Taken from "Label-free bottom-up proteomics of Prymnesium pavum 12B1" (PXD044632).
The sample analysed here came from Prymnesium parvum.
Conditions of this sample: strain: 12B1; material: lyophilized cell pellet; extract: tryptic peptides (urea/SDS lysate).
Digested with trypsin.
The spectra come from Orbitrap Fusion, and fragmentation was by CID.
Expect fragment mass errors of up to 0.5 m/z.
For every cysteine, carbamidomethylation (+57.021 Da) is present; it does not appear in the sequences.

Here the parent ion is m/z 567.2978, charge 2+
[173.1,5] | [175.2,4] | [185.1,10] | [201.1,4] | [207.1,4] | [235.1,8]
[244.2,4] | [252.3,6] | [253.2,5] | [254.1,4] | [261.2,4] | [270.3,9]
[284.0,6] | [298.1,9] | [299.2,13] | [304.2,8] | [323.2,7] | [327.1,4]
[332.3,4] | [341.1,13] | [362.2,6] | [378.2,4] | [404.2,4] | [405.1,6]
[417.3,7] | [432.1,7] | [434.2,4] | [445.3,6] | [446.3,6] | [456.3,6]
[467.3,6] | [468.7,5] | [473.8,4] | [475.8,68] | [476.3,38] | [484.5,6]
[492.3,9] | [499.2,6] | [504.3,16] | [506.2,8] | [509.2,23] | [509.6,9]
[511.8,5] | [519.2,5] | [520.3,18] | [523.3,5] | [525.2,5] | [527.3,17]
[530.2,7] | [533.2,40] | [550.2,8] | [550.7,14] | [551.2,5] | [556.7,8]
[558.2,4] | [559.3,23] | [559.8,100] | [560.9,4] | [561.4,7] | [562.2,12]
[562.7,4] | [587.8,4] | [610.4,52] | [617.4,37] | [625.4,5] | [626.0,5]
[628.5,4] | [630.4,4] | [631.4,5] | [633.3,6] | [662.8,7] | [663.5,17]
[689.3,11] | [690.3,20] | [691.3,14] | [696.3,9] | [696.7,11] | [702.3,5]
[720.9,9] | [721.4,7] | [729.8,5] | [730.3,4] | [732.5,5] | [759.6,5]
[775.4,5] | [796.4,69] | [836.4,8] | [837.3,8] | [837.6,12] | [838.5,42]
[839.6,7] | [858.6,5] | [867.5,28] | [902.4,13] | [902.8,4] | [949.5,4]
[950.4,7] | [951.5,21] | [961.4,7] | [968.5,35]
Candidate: LALFEQQER (90%)
Modified residues: none
Elemental formula: C50H80N14O16
Precursor mass error: -5.8 ppm
Matched intensity: 7%
Cleavages seen: 6 of 8
From protein: Ferredoxin (AB1Y20_004818, A0AB34IZD3)
Protein positions: 149-157
Residues the ladder does not order: L1-A2, E5-Q6
Peak labels:
689.3: y5
185.1: b2
298.1: b3
270.3: a3
304.2: y2
836.4: y6
432.1: y3
445.3: b4
702.3: b6
175.2: y1
949.5: y7